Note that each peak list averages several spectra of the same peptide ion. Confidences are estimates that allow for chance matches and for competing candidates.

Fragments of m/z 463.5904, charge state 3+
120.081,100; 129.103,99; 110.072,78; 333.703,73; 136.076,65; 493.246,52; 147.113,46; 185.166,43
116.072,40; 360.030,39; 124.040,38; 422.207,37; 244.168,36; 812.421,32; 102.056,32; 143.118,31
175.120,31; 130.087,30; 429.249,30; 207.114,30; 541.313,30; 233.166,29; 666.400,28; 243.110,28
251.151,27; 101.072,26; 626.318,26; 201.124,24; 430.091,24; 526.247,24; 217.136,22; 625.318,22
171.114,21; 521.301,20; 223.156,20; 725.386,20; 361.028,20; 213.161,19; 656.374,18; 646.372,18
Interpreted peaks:
| m/z | ion |
|---|---|
| 101.072 | imm Q |
| 129.103 | y_1-H2O |
| 130.087 | y_1-NH3 |
| 147.113 | y_1 |
| 185.166 | a_2 |
| 201.124 | y_2-NH3 |
| 213.161 | b_2 |
| 422.207 | y_4 |
| 429.249 | y_5-CH4SO |
| 493.246 | y_5 |
| 656.374 | y_8-CH4SO |
Peptide: VINQLTGGLAGM(ox)AK
Estimated confidence: 0.90
Modifications: oxidation on M12
Intensity explained: 30%
Organism: Escherichia coli

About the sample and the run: Taxon: Escherichia coli. Ion dissociation was performed by HCD.